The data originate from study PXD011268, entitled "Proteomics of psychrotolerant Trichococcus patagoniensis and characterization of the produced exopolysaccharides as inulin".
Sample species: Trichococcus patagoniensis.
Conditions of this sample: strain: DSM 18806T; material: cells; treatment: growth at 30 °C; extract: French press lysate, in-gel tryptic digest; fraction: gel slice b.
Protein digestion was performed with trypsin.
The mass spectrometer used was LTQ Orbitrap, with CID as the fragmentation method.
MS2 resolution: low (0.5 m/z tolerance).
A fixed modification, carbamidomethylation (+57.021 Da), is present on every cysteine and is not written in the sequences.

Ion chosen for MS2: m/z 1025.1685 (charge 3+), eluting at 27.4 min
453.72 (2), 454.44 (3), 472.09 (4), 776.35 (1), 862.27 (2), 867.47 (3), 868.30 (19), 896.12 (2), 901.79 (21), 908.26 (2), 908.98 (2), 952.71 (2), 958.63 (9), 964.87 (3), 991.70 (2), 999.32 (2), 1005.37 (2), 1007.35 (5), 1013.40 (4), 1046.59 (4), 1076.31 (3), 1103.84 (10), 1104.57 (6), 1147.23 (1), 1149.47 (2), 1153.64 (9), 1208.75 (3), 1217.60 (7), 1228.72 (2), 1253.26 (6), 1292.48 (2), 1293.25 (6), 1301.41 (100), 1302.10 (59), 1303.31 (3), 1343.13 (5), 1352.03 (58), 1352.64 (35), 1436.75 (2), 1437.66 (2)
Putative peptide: EAGITPAQVDYINAHGTSTAANDSGETAAIK [probable]
Chemical formula: C129H205N37O50 | Monoisotopic mass: 3072.4636 Da | Precursor error: +6.5 ppm | Matched intensity: 64% | From protein: 3-oxoacyl-[acyl-carrier-protein] synthase 2 (C8U37_10974, A0A2T5IKG9) | Residues the ladder does not order: E1-A2, G3-I4, I12-A20, N22-D23, S24-K31
Fragment annotation: y8 776.35, y10 1005.37, y11 1076.31, y20++ 964.87, y21++ 1046.59, y22++ 1103.84, y23++ 1153.64, y24++ 1217.60, y25++ 1253.26, y26++ 1301.41, y26+++ 868.30, y27++ 1352.03, y27+++ 901.79, y29+++ 958.63, b5 472.09, b9 867.47, y26-H2O++ 1292.48, y27-H2O++ 1343.13